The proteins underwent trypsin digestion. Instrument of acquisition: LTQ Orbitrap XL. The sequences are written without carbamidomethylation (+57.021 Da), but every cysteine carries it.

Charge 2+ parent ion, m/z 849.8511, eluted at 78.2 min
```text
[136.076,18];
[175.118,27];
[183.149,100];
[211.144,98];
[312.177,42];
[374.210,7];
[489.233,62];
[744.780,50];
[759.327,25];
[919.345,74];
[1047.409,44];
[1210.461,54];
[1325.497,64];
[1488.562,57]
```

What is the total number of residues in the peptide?
The peptide has 13 residues.

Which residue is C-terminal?
That is arginine (R).

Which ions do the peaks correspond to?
{"a(2)": 183.149, "b(2)": 211.144, "y(7)": 919.345, "y(10)": 1325.497, "b(4)": 489.233, "y(11)": 1488.562, "y(9)": 1210.461, "y(11)^2": 744.780, "y(8)": 1047.409, "y(2)": 312.177, "y(1)": 175.118, "y(6)": 759.327, "immonium Y": 136.076, "b(3)": 374.210}

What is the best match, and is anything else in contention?
PLYDYQCASCEHR
Probability: 99%
Alternatives: none found

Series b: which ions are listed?
b2, b3 and b4.

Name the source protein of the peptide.
Putative regulatory protein FmdB zinc ribbon domain-containing protein (PP_1212, Q88NJ5), residues 2 to 14.

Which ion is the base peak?
m/z 183.149 is identified as a(2), representing the first 2 residues (PL), charge 1+, minus CO.